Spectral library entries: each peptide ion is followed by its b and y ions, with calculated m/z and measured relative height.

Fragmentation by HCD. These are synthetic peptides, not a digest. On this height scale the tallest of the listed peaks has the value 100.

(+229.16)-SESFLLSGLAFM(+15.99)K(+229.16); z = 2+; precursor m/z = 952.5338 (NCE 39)
317.20 : 39.0 b1
376.28 : 73.0 y1
446.24 : 68.0 b2
523.31 : 10.0 y2
533.28 : 64.0 b3
670.38 : 8.0 y3
680.35 : 94.0 b4
741.42 : 7.0 y4
793.43 : 100.0 b5
794.44 : 24.0 y12++
854.50 : 2.0 y5
906.51 : 56.0 b6
911.52 : 20.0 y6
993.55 : 22.0 b7
998.55 : 8.0 y7
1050.57 : 25.0 b8
1111.64 : 4.0 y8
1163.65 : 24.0 b9
1224.72 : 2.0 y9
1234.69 : 21.0 b10
1381.76 : 7.0 b11

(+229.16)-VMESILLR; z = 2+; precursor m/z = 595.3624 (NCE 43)
175.12 : 100.0 y1
288.20 : 9.0 y2
329.24 : 33.0 b1
401.29 : 7.0 y3
460.28 : 15.0 b2
514.37 : 4.0 y4
589.32 : 32.0 b3
601.40 : 24.0 y5
676.35 : 74.0 b4
730.45 : 5.0 y6
789.44 : 38.0 b5
861.49 : 18.0 y7
902.52 : 14.0 b6

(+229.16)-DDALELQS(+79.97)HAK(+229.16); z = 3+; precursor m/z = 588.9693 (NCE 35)
292.69 : 32.0 y3++
345.20 : 16.0 b1
376.19 : 4.0 y4++
376.28 : 64.0 y1
447.31 : 89.0 y2
460.22 : 25.0 b2
496.76 : 4.0 y6++
531.26 : 40.0 b3
584.37 : 26.0 y3
644.35 : 50.0 b4
751.37 : 3.0 y4
773.39 : 100.0 b5
886.47 : 25.0 b6
1014.53 : 9.0 b7

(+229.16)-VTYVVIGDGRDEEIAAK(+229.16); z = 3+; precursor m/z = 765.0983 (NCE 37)
329.24 : 41.9 b1
376.28 : 100.0 y1
430.29 : 20.9 b2
447.31 : 23.3 y2
518.35 : 32.6 y3
593.35 : 25.6 b3
609.34 : 58.2 y9++
631.43 : 16.3 y4
645.37 : 4.7 b10++
692.42 : 34.9 b4
702.89 : 4.7 b11++
760.48 : 9.3 y5
791.49 : 27.9 b5
801.44 : 4.7 y13++
850.97 : 2.3 y14++
888.47 : 2.3 b14++
889.52 : 9.3 y6
923.99 : 2.3 b15++
932.50 : 4.7 y15++
983.03 : 4.7 y16++
1004.55 : 7.0 y7
1076.62 : 14.0 b8

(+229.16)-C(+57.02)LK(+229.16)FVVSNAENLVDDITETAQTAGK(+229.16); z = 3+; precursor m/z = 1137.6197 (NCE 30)
376.28 : 3.0 y1
433.30 : 4.0 y2
504.33 : 4.0 y3
603.38 : 3.0 b6++
605.38 : 5.0 y4
703.92 : 2.0 b8++
733.44 : 6.0 y5
739.43 : 3.0 b9++
803.96 : 4.0 b10++
804.48 : 8.0 y6
860.98 : 6.0 b11++
905.53 : 6.0 y7
917.52 : 6.0 b12++
967.05 : 4.0 b13++
1024.57 : 2.0 b14++
1034.57 : 4.0 y8
1082.08 : 4.0 b15++
1106.68 : 2.0 b5
1135.62 : 9.0 y9
1138.62 : 100.0 b16++
1205.75 : 3.0 b6
1248.70 : 4.0 y10
1363.73 : 3.0 y11
1478.75 : 6.0 y12

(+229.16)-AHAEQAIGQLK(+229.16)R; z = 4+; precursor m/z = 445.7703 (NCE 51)
175.12 : 21.0 y1
219.64 : 49.0 b2++
255.16 : 7.0 b3++
301.21 : 100.0 b1
319.68 : 6.0 b4++
383.71 : 4.0 b5++
387.26 : 1.0 y4++
415.77 : 4.0 y5++
438.27 : 64.0 b2
507.83 : 1.0 y7++
509.30 : 10.0 b3
638.35 : 5.0 b4
830.54 : 1.0 y5

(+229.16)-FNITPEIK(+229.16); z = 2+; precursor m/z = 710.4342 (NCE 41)
376.28 : 46.0 y1
377.24 : 43.0 b1
489.36 : 35.0 y2
491.28 : 100.0 b2
604.37 : 38.0 b3
618.40 : 6.0 y3
705.41 : 29.0 b4
715.46 : 71.0 y4
816.50 : 16.0 y5
929.59 : 3.0 y6
931.51 : 9.0 b6
1043.63 : 4.0 y7
1044.59 : 4.0 b7

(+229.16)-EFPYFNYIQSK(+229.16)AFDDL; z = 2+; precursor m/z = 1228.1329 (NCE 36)
359.21 : 100.0 b1
506.28 : 78.0 b2
603.33 : 13.0 b3
766.40 : 22.0 b4
913.47 : 15.0 b5
937.52 : 12.0 y6
938.51 : 20.0 b11++
974.02 : 11.0 b12++
975.50 : 1.0 y14++
1024.55 : 25.0 y7
1027.51 : 23.0 b6
1047.56 : 6.0 b13++
1049.03 : 1.0 y15++
1105.07 : 20.0 b14++
1152.61 : 21.0 y8
1162.59 : 28.0 b15++
1190.57 : 17.0 b7
1265.69 : 13.0 y9
1303.66 : 10.0 b8
1428.76 : 7.0 y10
1431.71 : 6.0 b9
1518.75 : 3.0 b10
1542.80 : 8.0 y11
1689.87 : 4.0 y12
1949.98 : 4.0 y14

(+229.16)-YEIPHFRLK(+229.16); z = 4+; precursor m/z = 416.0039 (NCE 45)
310.53 : 3.0 y5+++
323.23 : 3.0 y3++
376.28 : 21.0 y1
393.23 : 100.0 b1
396.77 : 16.0 y4++
465.30 : 17.0 y5++
489.36 : 20.0 y2
513.82 : 12.0 y6++
522.28 : 98.0 b2
635.36 : 8.0 b3
792.53 : 2.0 y4

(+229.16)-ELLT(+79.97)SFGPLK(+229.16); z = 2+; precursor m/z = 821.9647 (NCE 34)
359.21 : 90.0 b1
376.28 : 96.0 y1
472.30 : 95.0 b2
489.36 : 7.0 y2
585.38 : 64.0 b3
586.41 : 54.0 y3
643.43 : 100.0 y4
790.50 : 34.0 y5
877.53 : 69.0 y6
1057.52 : 7.0 b7
1267.65 : 4.0 b9

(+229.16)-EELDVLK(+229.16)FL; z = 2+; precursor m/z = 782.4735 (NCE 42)
359.21 : 37.0 b1
482.31 : 1.0 y6++
488.26 : 42.0 b2
601.34 : 13.0 b3
636.43 : 22.0 y3
643.39 : 14.0 b7++
716.37 : 100.0 b4
716.93 : 3.0 b8++
749.51 : 10.0 y4
815.43 : 32.0 b5
848.58 : 10.0 y5
928.52 : 17.0 b6
963.61 : 4.0 y6
1076.69 : 3.0 y7
1205.73 : 2.0 y8